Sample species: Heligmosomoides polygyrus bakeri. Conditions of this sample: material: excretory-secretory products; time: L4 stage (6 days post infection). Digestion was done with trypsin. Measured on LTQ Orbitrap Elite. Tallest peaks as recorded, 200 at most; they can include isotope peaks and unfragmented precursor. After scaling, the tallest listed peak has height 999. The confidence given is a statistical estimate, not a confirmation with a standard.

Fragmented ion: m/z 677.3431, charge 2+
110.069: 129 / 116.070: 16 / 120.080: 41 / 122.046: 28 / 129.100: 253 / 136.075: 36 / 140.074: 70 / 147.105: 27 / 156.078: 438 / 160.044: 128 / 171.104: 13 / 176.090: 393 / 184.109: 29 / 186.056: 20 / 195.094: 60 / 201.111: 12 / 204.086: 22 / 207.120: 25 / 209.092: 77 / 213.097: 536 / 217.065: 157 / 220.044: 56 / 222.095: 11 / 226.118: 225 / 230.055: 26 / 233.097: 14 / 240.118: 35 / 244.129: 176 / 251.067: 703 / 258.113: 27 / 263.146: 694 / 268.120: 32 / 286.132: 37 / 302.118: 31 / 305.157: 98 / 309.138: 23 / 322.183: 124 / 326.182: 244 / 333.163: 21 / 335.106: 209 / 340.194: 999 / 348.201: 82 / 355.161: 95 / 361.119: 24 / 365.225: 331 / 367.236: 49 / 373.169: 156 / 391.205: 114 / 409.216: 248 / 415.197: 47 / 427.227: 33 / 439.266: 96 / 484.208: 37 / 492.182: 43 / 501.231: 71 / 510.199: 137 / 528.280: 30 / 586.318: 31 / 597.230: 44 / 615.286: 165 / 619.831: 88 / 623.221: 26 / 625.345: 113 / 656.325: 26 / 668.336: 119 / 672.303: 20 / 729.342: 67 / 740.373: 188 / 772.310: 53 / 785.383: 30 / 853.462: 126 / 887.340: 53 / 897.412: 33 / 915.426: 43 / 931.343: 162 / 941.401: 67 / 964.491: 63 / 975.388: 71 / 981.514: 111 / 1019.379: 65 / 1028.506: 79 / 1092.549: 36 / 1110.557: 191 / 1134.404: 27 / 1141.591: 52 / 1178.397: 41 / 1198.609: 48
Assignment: DKEQIDWLLGH (99%)
Formula: C61H92N16O19 | Error: -0.6 ppm | Cleavages seen: 10 of 10 | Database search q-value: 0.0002 | Taxon: Heligmosomoides polygyrus | Neutral mass: 1352.672 Da | Order not fixed by the main ion series: none
Fragment matches:
m/z 110.07: imm H
m/z 156.08: y1
m/z 213.10: y2
m/z 226.12: b2-H2O
m/z 244.13: b2
m/z 326.18: y3
m/z 355.16: b3-H2O
m/z 373.17: b3
m/z 415.20: internal IDW
m/z 427.23: y7²⁺
m/z 439.27: y4
m/z 484.21: b4-NH3
m/z 501.23: b4
m/z 528.28: internal IDWL
m/z 619.83: y10²⁺
m/z 625.35: y5
m/z 668.34: precursor-H2O²⁺
m/z 729.34: b6
m/z 740.37: y6
m/z 853.46: y7
m/z 897.41: b7-H2O
m/z 915.43: b7
m/z 964.49: y8-NH3
m/z 981.51: y8
m/z 1028.51: b8
m/z 1092.55: y9-H2O
m/z 1110.56: y9
m/z 1141.59: b9
m/z 1198.61: b10